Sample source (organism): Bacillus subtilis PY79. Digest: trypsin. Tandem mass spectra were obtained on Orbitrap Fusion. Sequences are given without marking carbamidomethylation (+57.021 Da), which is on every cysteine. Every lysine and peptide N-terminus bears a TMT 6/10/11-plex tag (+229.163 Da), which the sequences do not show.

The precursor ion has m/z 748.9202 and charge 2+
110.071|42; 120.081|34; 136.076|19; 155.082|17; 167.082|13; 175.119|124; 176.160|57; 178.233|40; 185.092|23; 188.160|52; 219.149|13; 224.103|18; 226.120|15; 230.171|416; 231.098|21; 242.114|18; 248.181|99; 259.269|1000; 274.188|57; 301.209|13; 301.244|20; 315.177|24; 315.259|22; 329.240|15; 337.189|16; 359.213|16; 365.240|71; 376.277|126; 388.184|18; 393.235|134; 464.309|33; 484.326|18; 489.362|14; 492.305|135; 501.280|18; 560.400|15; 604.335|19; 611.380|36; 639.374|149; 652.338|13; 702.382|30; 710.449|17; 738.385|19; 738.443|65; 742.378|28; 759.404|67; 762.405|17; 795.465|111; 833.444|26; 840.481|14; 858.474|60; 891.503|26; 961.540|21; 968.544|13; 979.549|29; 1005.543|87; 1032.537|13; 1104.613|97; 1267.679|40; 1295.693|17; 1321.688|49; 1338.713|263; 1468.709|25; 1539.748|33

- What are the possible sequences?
  YVFVGPSITER
P(correct): 0.99

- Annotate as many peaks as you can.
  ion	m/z
Imm-F	120.081
Imm-Y	136.076
y1	175.119
int(GPS-H2O)	224.103
intact tag	230.171
int(GPS)	242.114
a1	365.240
y3-NH3	388.184
b1	393.235
a2	464.309
b2	492.305
a3	611.380
b3	639.374
y6	702.382
a4	710.449
b4	738.443
y7-NH3	742.378
y7	759.404
b5	795.465
y8	858.474
b7-H2O	961.540
b7	979.549
y9	1005.543
y10	1104.613

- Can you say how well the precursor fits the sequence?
  Using the theoretical m/z of 748.9192, one obtains an error of +1.4 ppm.

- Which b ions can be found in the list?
  b1, b2, b3, b4, b5 and b7.